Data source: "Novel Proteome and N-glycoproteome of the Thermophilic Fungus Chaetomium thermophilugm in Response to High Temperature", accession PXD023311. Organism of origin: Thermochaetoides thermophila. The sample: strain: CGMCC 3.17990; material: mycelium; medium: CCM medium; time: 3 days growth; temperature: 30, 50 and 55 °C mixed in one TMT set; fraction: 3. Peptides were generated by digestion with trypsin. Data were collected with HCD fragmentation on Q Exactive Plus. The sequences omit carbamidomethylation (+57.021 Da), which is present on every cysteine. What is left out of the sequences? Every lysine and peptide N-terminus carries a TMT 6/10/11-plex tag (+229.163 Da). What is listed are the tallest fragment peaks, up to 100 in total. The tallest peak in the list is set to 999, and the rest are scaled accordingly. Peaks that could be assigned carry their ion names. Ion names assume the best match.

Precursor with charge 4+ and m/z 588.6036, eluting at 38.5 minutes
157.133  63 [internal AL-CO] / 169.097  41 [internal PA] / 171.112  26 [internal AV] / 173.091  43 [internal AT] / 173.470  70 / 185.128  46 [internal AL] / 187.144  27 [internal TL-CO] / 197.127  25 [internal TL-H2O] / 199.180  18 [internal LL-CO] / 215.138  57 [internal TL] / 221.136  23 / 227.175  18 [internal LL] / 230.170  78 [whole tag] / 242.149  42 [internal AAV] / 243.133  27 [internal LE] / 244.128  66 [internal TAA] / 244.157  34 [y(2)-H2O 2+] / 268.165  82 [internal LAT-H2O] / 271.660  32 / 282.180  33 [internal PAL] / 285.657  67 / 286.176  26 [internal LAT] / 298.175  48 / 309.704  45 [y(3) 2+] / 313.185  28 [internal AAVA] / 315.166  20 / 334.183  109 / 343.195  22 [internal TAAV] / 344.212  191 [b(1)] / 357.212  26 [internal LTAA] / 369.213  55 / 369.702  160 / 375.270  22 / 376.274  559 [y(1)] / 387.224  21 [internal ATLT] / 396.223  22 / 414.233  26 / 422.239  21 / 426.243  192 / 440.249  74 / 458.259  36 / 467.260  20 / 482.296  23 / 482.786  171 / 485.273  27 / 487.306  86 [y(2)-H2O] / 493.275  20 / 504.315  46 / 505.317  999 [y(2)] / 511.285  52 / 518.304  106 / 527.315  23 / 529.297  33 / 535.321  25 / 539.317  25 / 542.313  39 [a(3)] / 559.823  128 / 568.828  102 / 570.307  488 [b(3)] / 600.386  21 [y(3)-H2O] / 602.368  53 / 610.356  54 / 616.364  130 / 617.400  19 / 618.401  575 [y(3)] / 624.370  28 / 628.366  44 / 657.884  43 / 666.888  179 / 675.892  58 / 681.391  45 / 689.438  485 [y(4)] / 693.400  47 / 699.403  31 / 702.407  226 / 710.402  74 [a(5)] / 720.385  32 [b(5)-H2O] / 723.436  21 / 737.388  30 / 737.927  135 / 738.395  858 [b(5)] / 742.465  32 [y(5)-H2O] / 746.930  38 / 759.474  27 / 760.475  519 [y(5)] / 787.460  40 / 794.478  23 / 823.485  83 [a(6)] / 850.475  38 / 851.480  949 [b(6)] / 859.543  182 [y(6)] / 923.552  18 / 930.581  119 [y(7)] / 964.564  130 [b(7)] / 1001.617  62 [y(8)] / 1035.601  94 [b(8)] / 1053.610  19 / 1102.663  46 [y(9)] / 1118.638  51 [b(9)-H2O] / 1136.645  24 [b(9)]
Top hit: NPEPALLATLTAAVAALEK
Match probability: 0.99
Next best: nothing close
Formula: C101[13C]8H185N23[15N]2O31
Calculated mass: 2350.3877 Da
Intensity explained: 71%
Backbone bonds with an ion: 16 of 18
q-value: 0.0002
Measured neutral mass: 2350.385 Da
Residues the ladder does not order: P2-E3, P4-A5